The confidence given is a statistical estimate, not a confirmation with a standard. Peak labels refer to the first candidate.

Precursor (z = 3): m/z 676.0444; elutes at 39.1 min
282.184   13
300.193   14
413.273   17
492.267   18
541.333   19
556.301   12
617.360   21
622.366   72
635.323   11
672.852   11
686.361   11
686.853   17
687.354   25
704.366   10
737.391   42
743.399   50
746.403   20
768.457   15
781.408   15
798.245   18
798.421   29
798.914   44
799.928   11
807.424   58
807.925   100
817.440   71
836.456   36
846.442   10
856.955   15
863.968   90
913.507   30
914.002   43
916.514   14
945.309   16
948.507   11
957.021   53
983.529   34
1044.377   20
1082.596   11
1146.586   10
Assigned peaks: y5 (617.360), y6 (746.403), y7 (817.440), y8 (916.514), y12(2+) (686.853), y13(2+) (743.399), y14(2+) (807.424), y15(2+) (863.968), y16(2+) (913.507), y17(2+) (957.021), b3 (300.193), b4 (413.273), b5 (541.333), b7 (768.457), y14-H2O(2+) (798.421), y14-NH3(2+) (798.914), y17-NH3(2+) (948.507), b3-H2O (282.184), y12(2+)+i (687.354), y14(2+)+i (807.925), y16(2+)+i (914.002)
Best hit: ISVIQLNLNDVAENN[Deamidated]LKK 50%; alternatively ISVIQLNLNDVAEN[Deamidated]NLKK 45%
Neutral mass: 2025.111 Da

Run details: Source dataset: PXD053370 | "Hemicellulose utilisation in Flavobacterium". The sample was taken from Flavobacterium sp. F52. Sample details: strain: DSM2064 (UW101); material: whole cells; medium: minimal A medium with xyloglucan. The digesting enzyme was trypsin. Spectra from Orbitrap Fusion.